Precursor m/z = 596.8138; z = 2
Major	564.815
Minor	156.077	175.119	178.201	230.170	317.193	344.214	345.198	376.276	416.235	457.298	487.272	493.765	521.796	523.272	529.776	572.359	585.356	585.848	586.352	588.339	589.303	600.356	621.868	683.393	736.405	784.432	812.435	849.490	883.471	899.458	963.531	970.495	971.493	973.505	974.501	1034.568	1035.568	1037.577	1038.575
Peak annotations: 175.119: y1, 230.170: intact tag, 317.193: y3, 345.198: b1, 416.235: b2, 487.272: b3, 564.815: p-CH4SO^2, 572.359: a4, 600.356: b4, 683.393: b5-CH4SO, 784.432: y8-CH4SO, 812.435: b6-CH4SO, 883.471: b7-CH4SO
Possible peptides:
* (+229.16)-DAALM(+15.99)EAAR [highly likely, 90%]
Mods: a TMT 6/10/11-plex tag on the N-terminus and oxidation on M5; Formula: C46[13C]4H86N13[15N]O17S; Calculated mass: 1191.6121 Da; Precursor error: +0.8 ppm; Bonds covered: 6 of 8; Protein match: Mitochondrial disaggregase (Clpb, Q60649); Observed mass: 1191.613 Da; Order taken from the database: M5-E6

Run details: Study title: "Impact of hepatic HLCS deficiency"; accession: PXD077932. The analysed material came from Mus musculus. Sample conditions: run type: fraction series; material: liver; genotype: Hlcs floxed; time: 24 h fasted; tmt mix: eGFP-injected control and iCre-injected Hlcs liver knockout; fraction: 5. Enzyme: trypsin. The instrument was Orbitrap Fusion Lumos, and the fragmentation method was HCD.